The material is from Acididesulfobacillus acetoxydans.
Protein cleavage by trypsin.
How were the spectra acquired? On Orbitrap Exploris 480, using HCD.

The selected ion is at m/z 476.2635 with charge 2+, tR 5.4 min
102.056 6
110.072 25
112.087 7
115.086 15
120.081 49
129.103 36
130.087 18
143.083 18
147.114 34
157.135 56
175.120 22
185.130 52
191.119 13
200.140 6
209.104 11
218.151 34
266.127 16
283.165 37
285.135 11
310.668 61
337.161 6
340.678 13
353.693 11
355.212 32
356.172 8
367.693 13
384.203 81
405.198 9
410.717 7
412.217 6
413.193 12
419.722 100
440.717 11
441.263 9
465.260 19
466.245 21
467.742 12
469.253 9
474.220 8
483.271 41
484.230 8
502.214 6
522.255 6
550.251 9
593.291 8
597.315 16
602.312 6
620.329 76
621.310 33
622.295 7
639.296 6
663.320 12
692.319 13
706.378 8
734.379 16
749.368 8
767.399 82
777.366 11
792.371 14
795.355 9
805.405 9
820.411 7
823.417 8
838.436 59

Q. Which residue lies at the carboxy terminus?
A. It is lysine (K).

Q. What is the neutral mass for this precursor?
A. Take the m/z, subtract 1.00728, multiply what remains by 2, and you get 950.512 Da.

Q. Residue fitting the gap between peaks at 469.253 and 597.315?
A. Gap of 128.062 observed, consistent with residue mass 128.059 for glutamine (Q).

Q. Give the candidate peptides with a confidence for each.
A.
  IAFHQHAK	firm

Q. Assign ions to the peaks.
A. y7++ 419.722 | y6+ 767.399 | y6++ 384.203 | y5+ 620.329 | y5++ 310.668 | y7+ 838.436 | a2+ 157.135 | b2+ 185.130 | imm. F 120.081 | y4+ 483.271 | y1-H2O+ 129.103 | y2+ 218.151 | y1+ 147.114 | y3+ 355.212 | imm. H 110.072 | y4-NH3+ 466.245 | y4-H2O+ 465.260 | y1-NH3+ 130.087 | int HQ 266.127 | b5+ 597.315 | b6+ 734.379 | b6++ 367.693 | int FHQ 413.193 | int FH 285.135 | int HA 209.104 | b4+ 469.253 | a4+ 441.263 | int AFHQ 484.230 | a6+ 706.378 | int HQHA 474.220 | int AFH 356.172 | y2-H2O+ 200.140

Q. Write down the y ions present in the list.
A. y1, y2, y3, y4, y5, y6 and y7.

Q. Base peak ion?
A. Ion: y7++. m/z: 419.722. Corresponds to the last 7 residues (AFHQHAK), charge 2+.

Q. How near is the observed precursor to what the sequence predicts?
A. A theoretical m/z of 476.2616 puts the error at +4.0 ppm.